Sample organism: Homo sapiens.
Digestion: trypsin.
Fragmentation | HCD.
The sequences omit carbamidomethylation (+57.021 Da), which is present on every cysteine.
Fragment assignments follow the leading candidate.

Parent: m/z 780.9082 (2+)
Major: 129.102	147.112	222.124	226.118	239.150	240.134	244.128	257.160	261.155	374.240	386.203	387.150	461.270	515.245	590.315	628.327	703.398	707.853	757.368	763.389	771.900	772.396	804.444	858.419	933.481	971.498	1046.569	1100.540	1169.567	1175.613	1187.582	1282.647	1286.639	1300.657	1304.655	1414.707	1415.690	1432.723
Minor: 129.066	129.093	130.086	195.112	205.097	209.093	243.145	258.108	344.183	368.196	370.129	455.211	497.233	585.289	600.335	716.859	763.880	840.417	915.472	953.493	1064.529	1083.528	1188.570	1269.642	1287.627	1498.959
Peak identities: 129.102 is y1-H2O | 130.086 is y1-NH3 | 147.112 is y1 | 239.150 is b2-H2O | 240.134 is b2-NH3 | 243.145 is y2-H2O | 244.128 is y2-NH3 | 257.160 is b2 | 258.108 is QE internal | 261.155 is y2 | 344.183 is LET internal | 368.196 is b3-H2O | 374.240 is y3 | 386.203 is b3 | 387.150 is QEE internal | 461.270 is y4 | 497.233 is b4-H2O | 515.245 is b4 | 585.289 is b10-H2O^2+ | 590.315 is y5 | 600.335 is a5 | 628.327 is b5 | 703.398 is y6 | 707.853 is b12^2+ | 716.859 is y12^2+ | 757.368 is b6 | 771.900 is p-H2O^2+ | 772.396 is p-NH3^2+ | 804.444 is y7 | 840.417 is b7-H2O | 858.419 is b7 | 915.472 is y8-H2O | 933.481 is y8 | 953.493 is b8-H2O | 971.498 is b8 | 1046.569 is y9 | 1083.528 is b9-NH3 | 1100.540 is b9 | 1169.567 is b10-H2O | 1175.613 is y10 | 1187.582 is b10 | 1282.647 is b11-H2O | 1286.639 is y11-H2O | 1287.627 is y11-NH3 | 1300.657 is b11 | 1304.655 is y11 | 1414.707 is b12 | 1415.690 is y12-NH3 | 1432.723 is y12
Interpretation: KQEELETLQ(deam)SINK - very strong, 99%
Modifications: deamidation on Q9
Elemental formula: C66H113N17O26
Calculated mass: 1559.8043 Da
Mass error: -1.5 ppm
Explained intensity: 92%
Bond coverage: 12 of 12
Species: Homo sapiens
Measured neutral mass: 1559.802 Da
Order not shown by the fragments: none